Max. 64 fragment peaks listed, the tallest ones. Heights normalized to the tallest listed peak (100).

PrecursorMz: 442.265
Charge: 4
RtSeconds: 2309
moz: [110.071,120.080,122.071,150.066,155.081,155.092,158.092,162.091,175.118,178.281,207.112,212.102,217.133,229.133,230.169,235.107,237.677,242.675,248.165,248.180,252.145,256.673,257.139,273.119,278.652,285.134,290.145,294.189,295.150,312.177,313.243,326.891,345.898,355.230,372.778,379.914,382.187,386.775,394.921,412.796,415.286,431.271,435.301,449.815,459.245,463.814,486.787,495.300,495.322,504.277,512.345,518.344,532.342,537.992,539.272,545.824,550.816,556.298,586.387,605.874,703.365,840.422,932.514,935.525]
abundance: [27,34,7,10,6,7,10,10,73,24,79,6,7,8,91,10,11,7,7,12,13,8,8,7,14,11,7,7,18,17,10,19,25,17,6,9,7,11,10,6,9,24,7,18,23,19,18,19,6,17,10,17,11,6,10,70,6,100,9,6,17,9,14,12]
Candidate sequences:
  GPGK[+229.1629]K[+229.1629]HFPFHR (99%)
Intensity explained: 46% | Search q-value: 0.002 | Measured neutral mass: 1765.031 Da
Fragment ions: 110.071 imm(H) | 120.080 imm(F) | 155.081 b_2 | 158.092 y_1-NH3 | 175.118 y_1 | 212.102 b_3 | 230.169 cleaved tag | 278.652 y_4 2+ | 295.150 y_2-NH3 | 312.177 y_2 | 355.230 b_6 3+ | 382.187 internal HFP | 459.245 y_3 | 463.814 b_5 2+ | 532.342 b_6 2+ | 537.992 y_9 3+ | 539.272 y_4-NH3 | 556.298 y_4 | 605.874 b_7 2+ | 703.365 y_5 | 840.422 y_6

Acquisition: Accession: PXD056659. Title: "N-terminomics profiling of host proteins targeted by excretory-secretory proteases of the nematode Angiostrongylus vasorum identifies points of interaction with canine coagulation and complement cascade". The study's record names Canis lupus familiaris and Angiostrongylus vasorum. ProteoMiner enrichment, reduction/alkylation, TMT10plex N-terminal labelling, pooling, trypsin digestion, HPG-ALD polymer negative selection (TAILS), C18 cleanup; nanoLC C18 Orbitrap Fusion Lumos DDA, HCD, positive mode. Experimental condition: material: plasma (citrate); health: healthy; tmt channels: Angiostrongylus vasorum ESP-treated and PBS control, 5 dogs each; extract: post-polymer N-terminal peptides (TAILS). The protein sample was treated with trypsin for digestion. The measurements used Orbitrap Fusion Lumos as the mass spectrometer and HCD for fragmentation.